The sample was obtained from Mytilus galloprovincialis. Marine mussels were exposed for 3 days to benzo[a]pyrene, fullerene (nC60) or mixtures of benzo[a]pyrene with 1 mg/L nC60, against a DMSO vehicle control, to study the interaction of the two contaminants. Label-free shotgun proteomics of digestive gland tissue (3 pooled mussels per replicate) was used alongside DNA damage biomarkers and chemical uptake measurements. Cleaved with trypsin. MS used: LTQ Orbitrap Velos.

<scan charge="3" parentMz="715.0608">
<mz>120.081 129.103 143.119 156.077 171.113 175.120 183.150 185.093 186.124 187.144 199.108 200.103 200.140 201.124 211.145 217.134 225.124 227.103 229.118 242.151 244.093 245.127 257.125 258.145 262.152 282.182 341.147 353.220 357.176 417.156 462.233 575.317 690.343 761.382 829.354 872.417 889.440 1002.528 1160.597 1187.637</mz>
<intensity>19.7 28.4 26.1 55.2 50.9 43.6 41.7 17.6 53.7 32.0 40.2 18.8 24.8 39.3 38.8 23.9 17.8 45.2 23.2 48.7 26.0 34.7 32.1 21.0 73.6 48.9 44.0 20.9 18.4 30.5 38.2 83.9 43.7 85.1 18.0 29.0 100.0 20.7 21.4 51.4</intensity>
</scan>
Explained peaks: [(120.081, "Imm-F"), (143.119, "a_2"), (171.113, "b_2"), (175.120, "y_1"), (183.150, "int. PL-CO"), (186.124, "int. GK"), (200.103, "int. AQ"), (201.124, "int. DI-CO"), (211.145, "int. PL"), (229.118, "int. DI"), (242.151, "int. IQ"), (245.127, "y_2-NH3"), (257.125, "int. AQG"), (262.152, "y_2"), (282.182, "int. PLA"), (353.220, "int. PLAA"), (462.233, "y_4"), (575.317, "y_5"), (690.343, "y_6"), (761.382, "y_7"), (872.417, "y_8-NH3"), (889.440, "y_8"), (1002.528, "y_9"), (1160.597, "y_11")]
Putative peptide: VAFGKPLAAQGTIQADIAESR, probability 99%
Mods: none
Formula: C94H155N27O30
Calculated mass: 2142.1433 Da
Precursor mass error: +8.0 ppm
Backbone bonds with an ion: 10 of 20
Protein: Acyl-CoA dehydrogenase family member 10 (MGAL_10B045120, A0A8B6H501)
Residues: 316-336
Residues whose order the peaks leave open: V1-A2, F3-Q10, G11-T12, A18-E19